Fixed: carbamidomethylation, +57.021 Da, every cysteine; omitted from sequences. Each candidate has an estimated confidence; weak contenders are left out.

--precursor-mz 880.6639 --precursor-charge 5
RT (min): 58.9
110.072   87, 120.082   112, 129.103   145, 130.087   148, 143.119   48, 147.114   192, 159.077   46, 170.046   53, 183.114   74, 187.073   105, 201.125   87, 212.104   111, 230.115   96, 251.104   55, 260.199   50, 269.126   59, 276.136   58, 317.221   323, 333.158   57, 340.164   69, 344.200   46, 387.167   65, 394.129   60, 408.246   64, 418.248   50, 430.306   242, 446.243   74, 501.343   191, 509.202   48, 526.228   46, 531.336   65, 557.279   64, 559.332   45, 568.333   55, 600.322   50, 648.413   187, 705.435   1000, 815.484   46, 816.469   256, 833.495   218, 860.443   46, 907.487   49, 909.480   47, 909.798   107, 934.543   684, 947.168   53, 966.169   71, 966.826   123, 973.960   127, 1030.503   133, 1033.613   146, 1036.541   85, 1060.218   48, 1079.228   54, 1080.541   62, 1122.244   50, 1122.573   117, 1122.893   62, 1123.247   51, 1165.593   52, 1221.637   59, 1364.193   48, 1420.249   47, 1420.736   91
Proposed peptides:
  ASQCYVKMVCLREPPQLVLGLHFLGPN(+0.98)AGEVTQGFALGIK, probability 0.80
  ASQCYVKMVCLREPPQLVLGLHFLGPNAGEVTQGFALGIK isolated at M+1, probability 0.10
Protein match: Thioredoxin reductase 2, mitochondrial (TXNRD2, Q9NNW7)
Peak assignments (first sequence):
- 705.44: y7
- 934.54: y9
- 317.22: y3
- 816.47: y8-NH3
- 430.31: y4
- 833.50: y8
- 147.11: y1
- 501.34: y5
- 648.41: y6
- 130.09: y1-NH3
- 1033.61: y10
- 129.10: y1-H2O
- 120.08: imm(F)
- 212.10: TQ-H2O internal
- 187.07: N(+0.98)A internal
- 230.12: TQ internal
- 201.13: VT internal
- 110.07: imm(H)
- 183.11: VT-H2O internal
- 1080.54: b18^2+
- 269.13: b3-H2O
- 276.14: GFA internal
- 333.16: QGF internal
- 1165.59: b20^2+
- 260.20: y2
- 159.08: b2

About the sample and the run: Material from Homo sapiens was analysed. Tandem mass spectra were obtained by HCD.